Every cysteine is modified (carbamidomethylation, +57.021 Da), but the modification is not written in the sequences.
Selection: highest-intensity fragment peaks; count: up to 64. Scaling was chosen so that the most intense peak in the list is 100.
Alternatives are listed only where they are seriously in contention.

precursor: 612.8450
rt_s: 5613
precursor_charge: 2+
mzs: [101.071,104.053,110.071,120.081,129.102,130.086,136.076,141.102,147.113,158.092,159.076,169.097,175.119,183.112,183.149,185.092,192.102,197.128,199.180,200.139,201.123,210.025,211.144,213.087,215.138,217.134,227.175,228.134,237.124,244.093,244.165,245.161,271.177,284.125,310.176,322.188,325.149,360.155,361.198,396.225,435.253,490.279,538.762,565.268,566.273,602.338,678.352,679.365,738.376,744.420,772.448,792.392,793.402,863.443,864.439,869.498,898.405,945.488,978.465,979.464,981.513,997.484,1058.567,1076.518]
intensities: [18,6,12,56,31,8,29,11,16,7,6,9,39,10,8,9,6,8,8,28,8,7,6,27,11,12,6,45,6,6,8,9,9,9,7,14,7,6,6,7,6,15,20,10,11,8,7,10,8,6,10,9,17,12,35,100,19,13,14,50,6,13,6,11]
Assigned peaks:
  175.119 y1
  361.198 y2
  602.338 y4
  772.448 y6
  869.498 y7
  435.253 y7++
  228.134 b3
  158.092 y1-NH3
  101.071 a2
  200.139 a3
  396.225 QPGL internal
Likeliest peptide: AGVQPGLQIWR [0.99]
Precursor mass error: -1.7 ppm; Cleavages seen: 6 of 10; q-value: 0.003; Measured neutral mass: 1223.675 Da; Termini: one end was not made by the enzyme; Residues the ladder does not order: A1-V3, G6-L7, Q8-I9

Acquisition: Species of origin: Dreissena rostriformis bugensis. Experimental condition: material: digestive gland. The proteins underwent trypsin digestion. Spectra were acquired on Q Exactive HF-X.